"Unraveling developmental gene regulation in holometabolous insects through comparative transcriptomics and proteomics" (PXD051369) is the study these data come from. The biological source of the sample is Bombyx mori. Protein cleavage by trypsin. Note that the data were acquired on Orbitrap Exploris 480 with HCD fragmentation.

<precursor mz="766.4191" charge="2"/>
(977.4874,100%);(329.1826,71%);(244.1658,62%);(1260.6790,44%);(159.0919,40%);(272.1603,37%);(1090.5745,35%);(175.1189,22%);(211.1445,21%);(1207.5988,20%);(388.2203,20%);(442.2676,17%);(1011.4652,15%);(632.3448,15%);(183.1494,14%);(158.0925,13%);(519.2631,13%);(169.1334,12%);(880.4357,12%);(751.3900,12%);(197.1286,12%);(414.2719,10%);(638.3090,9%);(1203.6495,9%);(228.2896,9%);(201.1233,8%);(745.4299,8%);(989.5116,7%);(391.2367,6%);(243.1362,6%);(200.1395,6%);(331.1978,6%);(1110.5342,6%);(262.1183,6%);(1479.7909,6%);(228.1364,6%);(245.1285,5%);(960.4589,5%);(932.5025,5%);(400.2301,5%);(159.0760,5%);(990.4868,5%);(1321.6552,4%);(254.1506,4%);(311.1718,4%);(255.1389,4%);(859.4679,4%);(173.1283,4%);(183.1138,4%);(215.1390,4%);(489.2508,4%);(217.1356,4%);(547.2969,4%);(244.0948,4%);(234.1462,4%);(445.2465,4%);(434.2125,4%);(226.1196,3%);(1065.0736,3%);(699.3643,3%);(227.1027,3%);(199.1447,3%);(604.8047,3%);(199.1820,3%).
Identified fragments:
y1: 175.1189
y3: 434.2125
y5: 638.3090
y6: 751.3900
y7: 880.4357
y8: 977.4874
y8 2+: 489.2508
y9: 1090.5745
y10: 1203.6495
y11: 1260.6790
b1: 159.0760
b2: 272.1603
b3: 329.1826
b4: 442.2676
y1-NH3: 158.0925
y8-NH3: 960.4589
b2-H2O: 254.1506
b3-H2O: 311.1718
a2: 244.1658
a4: 414.2719
int(LP-CO): 183.1494
int(LP): 211.1445
int(EI-CO): 215.1390
int(PE): 227.1027
int(EI): 243.1362
Leading candidate: [Carbamidomethyl]-TLGILPEIGFQMR
Match probability: 0.80
Alternatives: none of these (confidence 0.20)